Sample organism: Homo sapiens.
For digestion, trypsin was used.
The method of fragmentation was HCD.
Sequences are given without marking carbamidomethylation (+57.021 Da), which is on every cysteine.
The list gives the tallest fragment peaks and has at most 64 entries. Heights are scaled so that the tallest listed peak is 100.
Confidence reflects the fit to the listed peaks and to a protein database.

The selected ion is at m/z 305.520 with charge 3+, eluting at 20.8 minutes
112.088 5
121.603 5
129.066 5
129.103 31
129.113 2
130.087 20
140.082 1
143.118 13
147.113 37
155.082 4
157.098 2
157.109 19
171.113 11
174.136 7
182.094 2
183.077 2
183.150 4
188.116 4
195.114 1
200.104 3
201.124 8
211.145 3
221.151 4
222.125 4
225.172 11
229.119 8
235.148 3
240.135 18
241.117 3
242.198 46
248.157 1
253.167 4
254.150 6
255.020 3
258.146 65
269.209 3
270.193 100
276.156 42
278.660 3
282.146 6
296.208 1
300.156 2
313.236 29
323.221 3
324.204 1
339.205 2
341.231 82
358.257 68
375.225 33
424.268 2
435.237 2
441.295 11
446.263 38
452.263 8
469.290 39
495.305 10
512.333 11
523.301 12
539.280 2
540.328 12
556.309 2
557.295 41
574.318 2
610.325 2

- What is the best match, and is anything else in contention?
  RIAQAVEK, 99%

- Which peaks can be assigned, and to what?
  112.09 → immonium R-NH3
129.10 → y1-H2O
129.11 → a1
130.09 → y1-NH3
143.12 → AV-CO internal
147.11 → y1
171.11 → AV internal
188.12 → y3²⁺
200.10 → AQ internal
201.12 → VE-CO internal
229.12 → VE internal
235.15 → b4²⁺
242.20 → a2
253.17 → b2-NH3
258.15 → y2-H2O
270.19 → b2
276.16 → y2
278.66 → y5-H2O²⁺
282.15 → AVE-H2O internal
300.16 → AVE internal
313.24 → a3
323.22 → b3-H2O
324.20 → b3-NH3
341.23 → b3
375.23 → y3
441.30 → a4
446.26 → y4
452.26 → b4-NH3
469.29 → b4
512.33 → a5
523.30 → b5-NH3
540.33 → b5
556.31 → y5-H2O
557.30 → y5-NH3
574.32 → y5